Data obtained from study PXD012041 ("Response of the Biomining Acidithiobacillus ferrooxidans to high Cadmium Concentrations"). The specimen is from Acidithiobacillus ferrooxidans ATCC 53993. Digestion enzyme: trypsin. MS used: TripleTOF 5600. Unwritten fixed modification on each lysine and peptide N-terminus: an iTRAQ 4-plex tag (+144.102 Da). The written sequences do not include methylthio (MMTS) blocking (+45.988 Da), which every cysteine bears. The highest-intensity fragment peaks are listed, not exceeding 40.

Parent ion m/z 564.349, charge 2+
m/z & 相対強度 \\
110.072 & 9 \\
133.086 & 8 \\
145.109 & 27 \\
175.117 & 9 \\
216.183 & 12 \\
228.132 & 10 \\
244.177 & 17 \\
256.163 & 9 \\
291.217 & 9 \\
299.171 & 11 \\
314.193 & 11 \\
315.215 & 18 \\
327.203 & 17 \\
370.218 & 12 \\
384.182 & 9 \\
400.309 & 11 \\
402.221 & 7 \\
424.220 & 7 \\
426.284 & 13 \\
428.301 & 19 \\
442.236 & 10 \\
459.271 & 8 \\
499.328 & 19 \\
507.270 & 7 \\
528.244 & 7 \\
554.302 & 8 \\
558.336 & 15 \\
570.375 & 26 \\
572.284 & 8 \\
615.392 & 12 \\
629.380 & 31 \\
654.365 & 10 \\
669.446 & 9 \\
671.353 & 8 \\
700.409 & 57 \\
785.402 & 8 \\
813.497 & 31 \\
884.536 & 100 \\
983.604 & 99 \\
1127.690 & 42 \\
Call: VAIAAVQVGR
Conf.: confident
Runners-up: nothing close
Calculated monoisotopic mass: 1126.6944 Da
Share of listed intensity explained: 59%
Order not fixed by the main ion series: Q7-G9
Peak labels:
* 884.536 = y9
* 700.409 = y7
* 813.497 = y8
* 629.380 = y6
* 145.109 = cleaved tag
* 570.375 = b5
* 499.328 = b4
* 428.301 = b3
* 315.215 = b2
* 244.177 = b1
* 327.203 = int. VQV
* 558.336 = y5
* 216.183 = a1
* 299.171 = int. AVQ
* 400.309 = a3
* 442.236 = y4-NH3
* 175.117 = y1
* 669.446 = b6
* 459.271 = y4